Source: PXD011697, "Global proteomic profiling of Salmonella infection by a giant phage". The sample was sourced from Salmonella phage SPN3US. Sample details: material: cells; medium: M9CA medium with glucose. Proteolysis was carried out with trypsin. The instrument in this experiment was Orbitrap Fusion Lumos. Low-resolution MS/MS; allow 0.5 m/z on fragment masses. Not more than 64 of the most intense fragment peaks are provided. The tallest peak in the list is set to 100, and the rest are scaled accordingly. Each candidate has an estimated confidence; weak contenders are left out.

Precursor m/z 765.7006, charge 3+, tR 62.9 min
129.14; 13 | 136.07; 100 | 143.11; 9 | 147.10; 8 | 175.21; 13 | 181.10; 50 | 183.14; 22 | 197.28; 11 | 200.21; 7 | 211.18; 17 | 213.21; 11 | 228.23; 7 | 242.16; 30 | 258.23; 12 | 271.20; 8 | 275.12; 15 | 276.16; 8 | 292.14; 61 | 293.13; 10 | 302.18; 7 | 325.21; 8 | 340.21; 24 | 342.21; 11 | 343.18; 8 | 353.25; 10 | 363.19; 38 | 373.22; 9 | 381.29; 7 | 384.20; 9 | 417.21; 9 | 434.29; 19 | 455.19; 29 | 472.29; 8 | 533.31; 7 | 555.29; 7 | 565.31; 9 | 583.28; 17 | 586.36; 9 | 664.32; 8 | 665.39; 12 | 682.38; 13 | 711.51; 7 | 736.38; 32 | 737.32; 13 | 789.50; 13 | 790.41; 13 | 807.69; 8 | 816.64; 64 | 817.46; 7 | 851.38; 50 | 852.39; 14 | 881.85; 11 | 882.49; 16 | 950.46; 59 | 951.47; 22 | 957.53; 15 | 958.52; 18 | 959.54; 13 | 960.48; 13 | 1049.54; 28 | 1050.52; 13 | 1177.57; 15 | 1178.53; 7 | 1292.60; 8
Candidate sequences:
- YQAAVMPLEDGAVVDANGHAQ(-nh3)R 50%
- YQAAVMPLEDGAVVDAN(-nh3)GHAQR 25%
Localization is not certain.
Precursor neutral mass: 2294.080 Da
Marked peaks (first sequence):
136.07  Imm-Y
175.21  y1
275.12  b2-NH3
292.14  b2
340.21  y3-NH3
363.19  b3
381.29  b7 2+
417.21  b4-NH3
434.29  b4
664.32  b6
665.39  y6
736.38  y7
737.32  y7 isotope
816.64  y16 2+
851.38  y8
852.39  y8 isotope
881.85  y17 2+
950.46  y9
951.47  y9 isotope
1049.54  y10
1050.52  y10 isotope
1177.57  y12
1178.53  y12 isotope
1292.60  y13